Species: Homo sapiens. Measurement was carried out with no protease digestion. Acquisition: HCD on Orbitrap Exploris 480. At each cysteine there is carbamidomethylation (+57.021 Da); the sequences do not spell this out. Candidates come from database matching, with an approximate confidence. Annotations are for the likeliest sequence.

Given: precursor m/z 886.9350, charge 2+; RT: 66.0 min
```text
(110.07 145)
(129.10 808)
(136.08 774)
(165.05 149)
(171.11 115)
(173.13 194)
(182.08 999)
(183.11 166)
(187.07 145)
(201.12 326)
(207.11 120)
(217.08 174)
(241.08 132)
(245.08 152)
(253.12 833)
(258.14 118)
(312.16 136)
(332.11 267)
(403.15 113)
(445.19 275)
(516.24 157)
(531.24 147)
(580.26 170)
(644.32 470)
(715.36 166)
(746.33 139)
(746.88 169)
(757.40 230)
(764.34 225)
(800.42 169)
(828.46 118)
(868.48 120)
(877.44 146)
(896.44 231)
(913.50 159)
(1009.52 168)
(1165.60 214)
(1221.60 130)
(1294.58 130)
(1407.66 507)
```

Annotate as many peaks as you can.
imm Y (136.08) | internal GI (171.11) | a2 (173.13) | y1 (182.08) | b2-H2O (183.11) | internal EG (187.07) | b2 (201.12) | internal SE (217.08) | internal ED (245.08) | y2 (253.12) | b3-H2O (312.16) | internal SED (332.11) | internal TDEG (403.15) | b4 (445.19) | b7-H2O (746.33) | b7 (764.34) | b8 (877.44) | y8 (896.44) | y9 (1009.52) | y11 (1165.60) | b11 (1221.60) | b13 (1407.66)

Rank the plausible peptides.
1) LSEDYGVLKTDEGIAY - near certain, 99%

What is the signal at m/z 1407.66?
Identity of m/z 1407.66: b13 - the first 13 residues (LSEDYGVLKTDEG), charge 1+.

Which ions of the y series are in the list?
y1, y2, y8, y9 and y11.